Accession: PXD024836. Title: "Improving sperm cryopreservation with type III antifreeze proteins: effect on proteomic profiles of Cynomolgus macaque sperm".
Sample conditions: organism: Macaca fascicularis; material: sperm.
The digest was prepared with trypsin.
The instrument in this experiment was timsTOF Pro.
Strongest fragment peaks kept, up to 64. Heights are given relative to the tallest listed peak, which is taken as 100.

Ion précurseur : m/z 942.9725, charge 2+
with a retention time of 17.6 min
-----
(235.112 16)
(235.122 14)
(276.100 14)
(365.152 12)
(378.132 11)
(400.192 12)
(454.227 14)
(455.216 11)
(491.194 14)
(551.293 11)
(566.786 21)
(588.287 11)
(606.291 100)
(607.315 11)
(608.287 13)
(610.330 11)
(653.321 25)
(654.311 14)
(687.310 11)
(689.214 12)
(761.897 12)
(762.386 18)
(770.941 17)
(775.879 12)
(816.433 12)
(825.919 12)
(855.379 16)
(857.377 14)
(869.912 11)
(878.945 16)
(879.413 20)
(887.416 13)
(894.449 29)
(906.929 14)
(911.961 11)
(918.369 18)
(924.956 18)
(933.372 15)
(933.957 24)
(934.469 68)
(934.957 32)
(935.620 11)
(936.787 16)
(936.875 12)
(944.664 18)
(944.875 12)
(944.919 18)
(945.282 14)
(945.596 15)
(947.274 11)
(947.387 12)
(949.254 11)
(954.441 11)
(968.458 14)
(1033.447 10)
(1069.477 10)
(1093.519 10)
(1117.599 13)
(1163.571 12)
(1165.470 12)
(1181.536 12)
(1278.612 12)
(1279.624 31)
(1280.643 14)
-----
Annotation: b2 235.122 | b5-18 588.287 | b5 606.291 | y5 653.321 | b13^2 762.386 | b7 816.433 | y14^2 825.919 | y7 855.379 | b15^2 869.912 | y15^2 894.449 | precursor-18^2 933.957 | precursor-17^2 934.469 | y8 968.458 | b10 1117.599
Candidate: PHENKPLTLSDYQTNK (0.99)
Formula: C82H129N23O28; Theoretical neutral mass: 1883.9377 Da; Bond coverage: 10 of 15; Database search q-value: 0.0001; Neutral mass: 1883.930 Da; Peptide ends: one end was not made by the enzyme; Stretches of unproven order: E3-K5, P6-L7, Y12-Q13, T14-N15